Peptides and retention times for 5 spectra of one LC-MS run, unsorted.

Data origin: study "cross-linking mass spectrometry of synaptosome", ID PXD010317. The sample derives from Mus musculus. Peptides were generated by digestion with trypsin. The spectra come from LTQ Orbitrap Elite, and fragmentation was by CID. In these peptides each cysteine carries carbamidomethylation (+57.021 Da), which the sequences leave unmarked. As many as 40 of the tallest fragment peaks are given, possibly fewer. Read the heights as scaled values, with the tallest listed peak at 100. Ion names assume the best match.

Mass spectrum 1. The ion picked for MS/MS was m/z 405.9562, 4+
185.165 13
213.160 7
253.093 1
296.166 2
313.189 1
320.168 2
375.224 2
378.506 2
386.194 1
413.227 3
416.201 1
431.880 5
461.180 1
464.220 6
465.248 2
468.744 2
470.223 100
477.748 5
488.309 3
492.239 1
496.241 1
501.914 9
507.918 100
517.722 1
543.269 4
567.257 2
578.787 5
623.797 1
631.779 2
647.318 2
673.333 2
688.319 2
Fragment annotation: 375.224 y3 +VEK; 488.309 y4 +L; 313.189 y5 2+ +H; 413.227 y7 2+ +AE; 477.748 y8 2+ +E; 543.269 y9 2+ +M; 578.787 y10 2+ +A; 386.194 y10 3+; 647.318 y11 2+ +H; 431.880 y11 3+; 470.223 y12 3+ +D; 507.918 y13 3+ +L; 213.160 b2 +VL; 465.248 b4 +DH; 567.257 b10 2+; 378.506 b10 3+; 623.797 b11 2+ +L; 416.201 b11 3+; 673.333 b12 2+ +V; 492.239 b13 3+ +E; 468.744 y8-H2O 2+; 185.165 a2; 253.093 internal-DH
Best hit: VLDHAMEAEHLVEK
Certainty: very strong, 99%
Lower-ranked matches: none
tR = 72.4 min

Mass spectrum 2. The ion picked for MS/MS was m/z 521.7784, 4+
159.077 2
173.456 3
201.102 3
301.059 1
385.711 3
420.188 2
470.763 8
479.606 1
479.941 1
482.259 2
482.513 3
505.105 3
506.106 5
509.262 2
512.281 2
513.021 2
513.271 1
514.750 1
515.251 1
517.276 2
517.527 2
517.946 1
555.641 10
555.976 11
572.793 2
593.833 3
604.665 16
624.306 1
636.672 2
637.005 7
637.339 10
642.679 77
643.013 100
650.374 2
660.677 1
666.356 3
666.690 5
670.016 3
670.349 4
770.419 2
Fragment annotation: 770.419 y7; 385.711 y7 2+; 470.763 y9 2+ +GI; 593.833 y11 2+ +FV; 650.374 y12 2+ +L; 479.606 y13 3+ +H; 517.946 y14 3+ +D; 604.665 y16 3+ +FL; 642.679 y17 3+ +N; 482.259 y17 4+; 666.356 y18 3+ +A; 159.077 b2 +SA; 420.188 b4 +NF; 572.793 b10 2+; 514.750 b9-NH3 2+; 517.276 precursor-H2O 4+; 517.527 precursor-NH3 4+; 624.306 internal-PRPSGE; 479.941 y13 3+ isotope; 482.513 y17 4+ isotope; 515.251 b9-NH3 2+ isotope; 643.013 y17 3+ isotope; 666.690 y18 3+ isotope
Best hit: SANFLDHLFVGIPRPSGEK
Certainty: very strong, 99%
Lower-ranked matches: none
tR = 140.8 min

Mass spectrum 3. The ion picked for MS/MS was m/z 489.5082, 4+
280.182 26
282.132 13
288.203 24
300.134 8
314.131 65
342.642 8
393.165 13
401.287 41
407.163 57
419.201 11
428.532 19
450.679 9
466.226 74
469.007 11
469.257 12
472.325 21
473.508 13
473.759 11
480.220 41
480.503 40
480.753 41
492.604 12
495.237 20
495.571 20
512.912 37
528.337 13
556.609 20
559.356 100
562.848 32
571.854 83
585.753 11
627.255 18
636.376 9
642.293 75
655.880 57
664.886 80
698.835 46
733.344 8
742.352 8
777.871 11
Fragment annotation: 288.203 y2 +IR; 401.287 y3 +L; 472.325 y4 +A; 559.356 y5 +S; 280.182 y5 2+; 528.337 y9 2+; 571.854 y10 2+ +S; 636.376 y11 2+ +E; 664.886 y12 2+ +G; 492.604 y13 3+ +M(+15.99); 480.220 b5; 627.255 b6 +M(+15.99); 314.131 b6 2+; 342.642 b7 2+ +G; 407.163 b8 2+ +E; 450.679 b9 2+ +S; 585.753 b11 2+ +NR; 642.293 b12 2+ +L; 428.532 b12 3+; 698.835 b13 2+ +L; 466.226 b13 3+; 742.352 b14 2+ +S; 495.237 b14 3+; 777.871 b15 2+ +A; 556.609 b16 3+ +L; 562.848 y10-H2O 2+; 655.880 y12-H2O 2+; 733.344 b14-H2O 2+; 473.508 precursor-CH4SO 4+; 473.759 precursor-CH4SO 4+ isotope; 495.571 b14 3+ isotope
Best hit: DHAGVM(+15.99)GESNRLLSALIR
Certainty: very strong, 99%
Lower-ranked matches: none
tR = 118.1 min

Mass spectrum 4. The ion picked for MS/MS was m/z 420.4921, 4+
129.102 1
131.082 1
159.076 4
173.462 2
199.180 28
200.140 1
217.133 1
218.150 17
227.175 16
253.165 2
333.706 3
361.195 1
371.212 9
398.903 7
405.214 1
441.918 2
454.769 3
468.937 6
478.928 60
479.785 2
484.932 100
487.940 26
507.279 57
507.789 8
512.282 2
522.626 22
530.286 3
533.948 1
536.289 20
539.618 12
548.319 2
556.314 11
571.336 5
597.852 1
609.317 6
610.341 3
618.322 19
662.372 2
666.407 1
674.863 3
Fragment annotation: 218.150 y2 +AK; 479.785 y9 2+; 548.319 y10 2+ +H; 597.852 y11 2+ +V; 398.903 y11 3+; 662.372 y12 2+ +E; 441.918 y12 3+; 484.932 y13 3+ +E; 522.626 y14 3+ +I; 227.175 b2 +LI; 361.195 b6 2+; 487.940 b13 3+; 129.102 y1-H2O; 200.140 y2-H2O; 199.180 a2
Best hit: LIEEVHAVVTVRDAK
Certainty: very strong, 99%
Lower-ranked matches: none
tR = 75.9 min

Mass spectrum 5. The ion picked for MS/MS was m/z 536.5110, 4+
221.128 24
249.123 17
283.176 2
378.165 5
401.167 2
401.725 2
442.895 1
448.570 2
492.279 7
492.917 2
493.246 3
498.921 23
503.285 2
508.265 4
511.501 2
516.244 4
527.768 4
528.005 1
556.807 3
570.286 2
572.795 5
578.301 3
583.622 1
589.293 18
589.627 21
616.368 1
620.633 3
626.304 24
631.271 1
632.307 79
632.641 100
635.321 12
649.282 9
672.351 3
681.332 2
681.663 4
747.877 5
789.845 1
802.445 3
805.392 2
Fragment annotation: 283.176 y4 2+; 578.301 y9 2+; 635.321 y10 2+ +N; 747.877 y12 2+ +PQ; 498.921 y12 3+; 805.392 y13 2+ +D; 570.286 y14 3+ +V; 589.293 y15 3+ +G; 632.307 y16 3+ +E; 681.332 y17 3+ +F; 249.123 b2 +TF; 378.165 b3 +E; 649.282 b6 +GVD; 789.845 b14 2+; 516.244 b5-H2O; 631.271 b6-H2O; 221.128 a2; 401.167 internal-EGVD; 589.627 y15 3+ isotope; 632.641 y16 3+ isotope; 681.663 y17 3+ isotope
Best hit: TFEGVDPQNTSMRDVYRK
Certainty: very strong, 99%
Lower-ranked matches: none
tR = 76.8 min